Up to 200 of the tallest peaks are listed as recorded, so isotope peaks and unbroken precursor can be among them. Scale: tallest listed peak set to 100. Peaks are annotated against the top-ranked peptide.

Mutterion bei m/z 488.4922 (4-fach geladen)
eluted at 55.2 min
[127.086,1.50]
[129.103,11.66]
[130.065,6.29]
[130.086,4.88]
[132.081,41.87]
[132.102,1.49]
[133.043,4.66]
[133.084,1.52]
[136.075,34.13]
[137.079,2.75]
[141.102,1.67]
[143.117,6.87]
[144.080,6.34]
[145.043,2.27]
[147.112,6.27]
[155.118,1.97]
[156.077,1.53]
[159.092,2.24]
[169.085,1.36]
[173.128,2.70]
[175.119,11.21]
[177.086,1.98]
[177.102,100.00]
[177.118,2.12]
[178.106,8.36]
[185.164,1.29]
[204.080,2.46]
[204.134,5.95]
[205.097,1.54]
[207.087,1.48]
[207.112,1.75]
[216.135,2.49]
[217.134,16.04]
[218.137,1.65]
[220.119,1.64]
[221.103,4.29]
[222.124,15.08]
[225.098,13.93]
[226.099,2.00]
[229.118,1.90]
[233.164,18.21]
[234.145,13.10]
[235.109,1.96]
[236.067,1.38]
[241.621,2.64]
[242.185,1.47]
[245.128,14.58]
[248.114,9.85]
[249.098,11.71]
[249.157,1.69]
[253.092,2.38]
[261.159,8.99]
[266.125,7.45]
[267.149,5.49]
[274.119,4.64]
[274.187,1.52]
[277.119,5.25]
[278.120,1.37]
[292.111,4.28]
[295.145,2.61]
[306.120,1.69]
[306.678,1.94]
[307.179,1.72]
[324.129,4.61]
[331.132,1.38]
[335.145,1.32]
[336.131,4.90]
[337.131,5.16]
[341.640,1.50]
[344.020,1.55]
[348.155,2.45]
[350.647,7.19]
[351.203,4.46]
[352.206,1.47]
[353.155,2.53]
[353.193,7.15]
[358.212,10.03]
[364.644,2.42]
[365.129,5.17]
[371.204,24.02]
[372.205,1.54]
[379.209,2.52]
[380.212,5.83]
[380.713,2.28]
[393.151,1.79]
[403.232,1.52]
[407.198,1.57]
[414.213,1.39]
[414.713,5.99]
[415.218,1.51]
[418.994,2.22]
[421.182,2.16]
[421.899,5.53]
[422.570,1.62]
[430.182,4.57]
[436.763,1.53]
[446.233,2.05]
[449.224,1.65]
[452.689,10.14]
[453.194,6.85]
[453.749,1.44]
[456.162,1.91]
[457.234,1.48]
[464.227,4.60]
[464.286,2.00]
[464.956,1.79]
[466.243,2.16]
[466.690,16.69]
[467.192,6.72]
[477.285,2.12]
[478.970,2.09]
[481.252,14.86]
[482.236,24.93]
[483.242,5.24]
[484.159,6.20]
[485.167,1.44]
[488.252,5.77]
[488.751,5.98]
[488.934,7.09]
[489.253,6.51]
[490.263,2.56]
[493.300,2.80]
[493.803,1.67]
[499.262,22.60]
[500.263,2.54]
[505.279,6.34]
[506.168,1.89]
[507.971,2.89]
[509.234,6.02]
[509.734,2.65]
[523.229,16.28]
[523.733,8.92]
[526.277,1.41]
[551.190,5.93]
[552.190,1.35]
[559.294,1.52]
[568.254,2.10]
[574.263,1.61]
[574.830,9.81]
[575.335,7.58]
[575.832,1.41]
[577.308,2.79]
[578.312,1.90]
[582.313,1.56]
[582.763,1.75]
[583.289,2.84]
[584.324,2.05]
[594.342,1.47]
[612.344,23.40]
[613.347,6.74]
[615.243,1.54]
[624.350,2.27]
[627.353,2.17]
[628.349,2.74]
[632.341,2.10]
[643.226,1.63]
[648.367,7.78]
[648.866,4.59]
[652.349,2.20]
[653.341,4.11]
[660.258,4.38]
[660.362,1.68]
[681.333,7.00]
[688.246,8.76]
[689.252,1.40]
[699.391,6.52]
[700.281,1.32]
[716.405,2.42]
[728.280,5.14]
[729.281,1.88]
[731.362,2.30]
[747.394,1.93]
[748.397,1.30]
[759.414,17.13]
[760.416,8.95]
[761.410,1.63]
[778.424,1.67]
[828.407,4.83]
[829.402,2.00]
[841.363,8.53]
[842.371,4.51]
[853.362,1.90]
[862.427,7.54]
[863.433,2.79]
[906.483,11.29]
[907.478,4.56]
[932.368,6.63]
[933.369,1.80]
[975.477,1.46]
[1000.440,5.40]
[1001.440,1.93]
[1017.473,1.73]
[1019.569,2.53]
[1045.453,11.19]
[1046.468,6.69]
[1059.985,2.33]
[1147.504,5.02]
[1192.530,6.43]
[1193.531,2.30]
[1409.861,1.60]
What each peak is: 147.11 = y1, 234.15 = y2, 371.20 = y3, 499.26 = y4, 612.34 = y5, 306.68 = y5++, 759.41 = y6, 380.21 = y6++, 906.48 = y7, 453.75 = y7++, 1019.57 = y8, 632.34 = y10++, 421.90 = y10+++, 205.10 = b1, 365.13 = b2, 551.19 = b4, 688.25 = b5, 393.15 = b6++, 932.37 = b7, 466.69 = b7++, 1045.45 = b8, 523.23 = b8++, 1192.53 = b9, 129.10 = y1-H2O, 130.09 = y1-NH3, 216.14 = y2-H2O, 353.19 = y3-H2O, 481.25 = y4-H2O, 482.24 = y4-NH3, 241.62 = y4-NH3++, 594.34 = y5-H2O, 177.10 = a1, 337.13 = a2, 660.26 = a5, 207.09 = internal HS-H2O, 217.13 = internal PF-CO, 225.10 = internal HS, 233.16 = internal FL-CO, 245.13 = internal PF, 253.09 = internal DH, 261.16 = internal FL, 266.13 = internal QH, 267.15 = internal FF-CO, 295.15 = internal FF, 324.13 = internal ADH, 335.15 = internal QHS-H2O, 353.16 = internal QHS, 358.21 = internal PFL, 379.21 = internal IQH, 421.18 = internal ADHP, 466.24 = internal IQHS, 484.16 = internal C(+57.02)ADH, 505.28 = internal PFLF, 526.28 = internal FIQH, 652.35 = internal PFLFF, 133.04 = imm C(cam), 178.11 = a1 isotope, 218.14 = internal PF-CO isotope, 226.10 = internal HS isotope, 372.21 = y3 isotope, 380.71 = y6++ isotope, 467.19 = b7++ isotope, 483.24 = y4-NH3 isotope, 485.17 = internal C(+57.02)ADH isotope, 500.26 = y4 isotope, 523.73 = b8++ isotope, 552.19 = b4 isotope, 613.35 = y5 isotope, 689.25 = b5 isotope, 760.42 = y6 isotope, 907.48 = y7 isotope, 933.37 = b7 isotope, 1193.53 = b9 isotope
First choice: (+57.02)-FC(+57.02)ADHPFLFFIQHSK
Posterior probability: 85%
Modified residues: carbamidomethylation on the N-terminus and carbamidomethylation on C2 | Formula: C93H127N23O22S | Calculated monoisotopic mass: 1949.9247 Da | Precursor mass error: +7.7 ppm | Intensity explained: 54% | Bond coverage: 13 of 14 | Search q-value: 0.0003 | Protein match: Serpin B6 (SERPINB6, P35237) | Organism: Homo sapiens | Observed mass: 1949.940 Da

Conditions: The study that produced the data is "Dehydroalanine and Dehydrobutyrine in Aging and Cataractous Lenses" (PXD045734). Species of origin: Homo sapiens. Experimental condition: material: lens fiber cells; extract: urea-insoluble fraction; lens region: outer nucleus. The digesting enzyme was trypsin. The instrument was Q Exactive, and the fragmentation method was HCD.